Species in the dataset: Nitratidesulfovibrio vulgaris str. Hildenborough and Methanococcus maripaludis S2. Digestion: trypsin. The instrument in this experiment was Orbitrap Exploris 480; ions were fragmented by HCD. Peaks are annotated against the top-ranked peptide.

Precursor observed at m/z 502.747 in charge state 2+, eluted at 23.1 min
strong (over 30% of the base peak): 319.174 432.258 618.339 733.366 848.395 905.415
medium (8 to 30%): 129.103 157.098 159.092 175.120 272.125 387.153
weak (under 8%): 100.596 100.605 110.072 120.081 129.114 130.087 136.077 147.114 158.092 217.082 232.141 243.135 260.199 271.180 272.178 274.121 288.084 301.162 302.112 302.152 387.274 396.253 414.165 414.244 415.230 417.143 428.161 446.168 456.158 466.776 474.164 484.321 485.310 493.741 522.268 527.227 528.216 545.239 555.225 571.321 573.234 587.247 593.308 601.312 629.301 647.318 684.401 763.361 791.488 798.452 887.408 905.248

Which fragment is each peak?
129.103: a2
129.114: imm(R)
157.098: b2
158.092: y1-NH3
159.092: imm(W)
175.120: y1
232.141: y2
272.125: b3
288.084: GDD internal
301.162: y3-H2O
319.174: y3
387.153: b4
414.244: y4-H2O
415.230: y4-NH3
417.143: DDW internal
432.258: y4
474.164: GDDW internal
493.741: parent-H2O++
545.239: a5
555.225: b5-H2O
573.234: b5
601.312: y5-NH3
618.339: y5
733.366: y6
848.395: y7
887.408: y8-H2O
905.415: y8

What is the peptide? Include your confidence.
VGDDWISGR
P(correct): 99%

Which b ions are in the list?
b2, b3, b4 and b5.

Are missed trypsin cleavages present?
No missed sites.